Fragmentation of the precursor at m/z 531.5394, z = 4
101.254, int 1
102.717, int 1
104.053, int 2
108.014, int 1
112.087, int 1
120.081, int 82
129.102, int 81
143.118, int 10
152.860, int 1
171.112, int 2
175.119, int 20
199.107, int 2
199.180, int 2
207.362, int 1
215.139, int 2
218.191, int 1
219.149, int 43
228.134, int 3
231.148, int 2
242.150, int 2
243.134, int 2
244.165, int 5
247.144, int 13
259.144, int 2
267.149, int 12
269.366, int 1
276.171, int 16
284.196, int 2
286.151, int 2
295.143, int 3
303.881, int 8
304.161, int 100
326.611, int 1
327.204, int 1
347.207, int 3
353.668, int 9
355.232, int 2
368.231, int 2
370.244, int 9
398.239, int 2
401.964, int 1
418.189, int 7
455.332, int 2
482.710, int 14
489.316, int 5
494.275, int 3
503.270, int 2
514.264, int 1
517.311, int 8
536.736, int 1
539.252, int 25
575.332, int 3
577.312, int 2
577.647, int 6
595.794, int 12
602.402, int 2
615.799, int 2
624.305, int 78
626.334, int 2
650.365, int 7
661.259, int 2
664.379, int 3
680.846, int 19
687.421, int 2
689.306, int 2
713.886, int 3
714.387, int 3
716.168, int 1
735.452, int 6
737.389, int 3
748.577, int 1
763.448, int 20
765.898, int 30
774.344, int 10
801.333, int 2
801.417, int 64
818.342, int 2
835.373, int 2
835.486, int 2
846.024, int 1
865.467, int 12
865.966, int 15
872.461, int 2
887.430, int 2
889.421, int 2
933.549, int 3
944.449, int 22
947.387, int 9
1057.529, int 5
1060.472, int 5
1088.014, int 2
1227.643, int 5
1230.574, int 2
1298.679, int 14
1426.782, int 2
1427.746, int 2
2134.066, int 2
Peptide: VFFKAGLLGLLEEMRDER 0.99
Formula: C96H155N25O27S; Explained intensity: 74%; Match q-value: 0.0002; Order not shown by the fragments: V1-F2, M14-D16
Explained peaks: 175.119 = y1 +R | 304.161 = y2 +E | 353.668 = y5 2+ +MRD | 835.373 = y6 +E | 418.189 = y6 2+ | 482.710 = y7 2+ +E | 539.252 = y8 2+ +L | 595.794 = y9 2+ +L | 624.305 = y10 2+ +G | 680.846 = y11 2+ +L | 737.389 = y12 2+ +L | 765.898 = y13 2+ +G | 801.417 = y14 2+ +A | 865.467 = y15 2+ +K | 577.312 = y15 3+ | 626.334 = y16 3+ +F | 247.144 = b2 +VF | 650.365 = b6 | 763.448 = b7 +L | 933.549 = b9 +LG | 286.151 = y2-H2O | 689.306 = y5-NH3 | 818.342 = y6-NH3 | 947.387 = y7-NH3 | 1060.472 = y8-NH3 | 1230.574 = y10-NH3 | 575.332 = b5-H2O | 219.149 = a2 | 735.452 = a7 | 143.118 = int GL-CO | 171.112 = int GL | 215.139 = int LE-CO | 242.150 = int AGL | 243.134 = int LE | 267.149 = int FF-CO | 276.171 = int FK | 284.196 = int GLL | 295.143 = int FF | 347.207 = int FKA | 355.232 = int AGLL | 370.244 = int KAGL | 494.275 = int FFKA | 104.053 = imm M | 112.087 = imm R-NH3 | 120.081 = imm F | 865.966 = y15 2+ M+1

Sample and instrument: This sample is of Homo sapiens origin. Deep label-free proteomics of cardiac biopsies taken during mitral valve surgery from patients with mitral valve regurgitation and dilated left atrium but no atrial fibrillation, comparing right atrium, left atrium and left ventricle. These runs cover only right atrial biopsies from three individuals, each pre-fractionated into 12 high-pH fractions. Digestion enzyme: trypsin. Spectra were recorded on Q Exactive using HCD fragmentation.